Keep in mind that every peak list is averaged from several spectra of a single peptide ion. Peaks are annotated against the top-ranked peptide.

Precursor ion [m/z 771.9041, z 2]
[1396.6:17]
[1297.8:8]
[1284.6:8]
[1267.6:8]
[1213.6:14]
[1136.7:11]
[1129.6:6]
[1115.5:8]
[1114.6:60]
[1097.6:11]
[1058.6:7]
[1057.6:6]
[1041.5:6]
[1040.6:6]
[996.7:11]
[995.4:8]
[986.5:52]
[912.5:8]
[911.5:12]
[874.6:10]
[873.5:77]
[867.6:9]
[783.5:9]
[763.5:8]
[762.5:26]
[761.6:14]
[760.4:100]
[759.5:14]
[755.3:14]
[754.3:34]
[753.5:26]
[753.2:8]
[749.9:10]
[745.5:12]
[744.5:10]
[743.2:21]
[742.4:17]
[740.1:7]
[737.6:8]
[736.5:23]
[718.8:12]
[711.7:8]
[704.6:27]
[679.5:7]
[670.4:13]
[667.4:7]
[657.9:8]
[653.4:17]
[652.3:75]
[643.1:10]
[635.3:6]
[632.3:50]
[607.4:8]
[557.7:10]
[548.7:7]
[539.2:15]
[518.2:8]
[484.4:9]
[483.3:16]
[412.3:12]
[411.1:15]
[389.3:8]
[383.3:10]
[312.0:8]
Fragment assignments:
- y3 +LEK, 389.3
- y4 +E, 518.2
- y5 +N, 632.3
- y6 +Q, 760.4
- y7 +I, 873.5
- y8 +L, 986.5
- y9 +Q, 1114.6
- y9²⁺, 557.7
- y10 +V, 1213.6
- y10²⁺, 607.4
- y11 +A, 1284.6
- y11²⁺, 643.1
- b6, 670.4
- b7 +I, 783.5
- b8 +Q, 911.5
- b11 +NEL, 1267.6
- b12 +E, 1396.6
- y6-H2O, 742.4
- y9-NH3, 1097.6
- y9-H2O²⁺, 548.7
- b4-H2O, 411.1
- b5-H2O, 539.2
- b6-H2O, 652.3
- b6-H2O M+1, 653.4
- y6 M+1, 761.6
- y7 M+1, 874.6
- b8 M+1, 912.5
- y9 M+1, 1115.5
Proposed peptide: EEAVQLIQNELEK
Certainty: firm
Modified residues: none; Chemical formula: C66H111N17O25; Order not fixed by the main ion series: none

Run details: The sample material stems from Schizosaccharomyces pombe. Tandem mass spectra were obtained by CID. Fragment masses are of low resolution, good to about 0.5 m/z.